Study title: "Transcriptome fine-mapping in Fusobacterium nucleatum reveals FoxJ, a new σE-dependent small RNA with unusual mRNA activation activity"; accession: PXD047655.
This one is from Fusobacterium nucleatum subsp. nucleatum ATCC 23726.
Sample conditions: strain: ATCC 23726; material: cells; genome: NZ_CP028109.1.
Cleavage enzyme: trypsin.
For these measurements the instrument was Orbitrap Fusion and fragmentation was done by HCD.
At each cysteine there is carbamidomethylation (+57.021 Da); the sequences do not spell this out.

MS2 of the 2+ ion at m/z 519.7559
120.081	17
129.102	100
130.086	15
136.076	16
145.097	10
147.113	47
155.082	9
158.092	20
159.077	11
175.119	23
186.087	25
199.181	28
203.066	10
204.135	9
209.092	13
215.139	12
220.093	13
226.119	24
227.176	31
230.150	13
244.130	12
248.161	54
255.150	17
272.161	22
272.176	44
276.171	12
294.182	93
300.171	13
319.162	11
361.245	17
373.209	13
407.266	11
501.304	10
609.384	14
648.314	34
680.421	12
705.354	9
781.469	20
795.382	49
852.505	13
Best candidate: DKFEALCR (90%)
Chemical formula: C44H71N13O14S; Theoretical neutral mass: 1037.4964 Da; Mass error: +0.8 ppm; Explained intensity: 19%; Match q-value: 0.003; Protein: RNA helicase (HMPREF0397_1226, D5RDE1); Residues: 232-239; Taxon: Fusobacterium nucleatum; Precursor neutral mass: 1037.497 Da; Order taken from the database: D1-K2, E4-C7
Interpreted peaks: y1 +R (175.12); y5 (648.31); y6 +F (795.38); b2 +DK (244.13); y1-NH3 (158.09); b2-H2O (226.12); immonium F (120.08)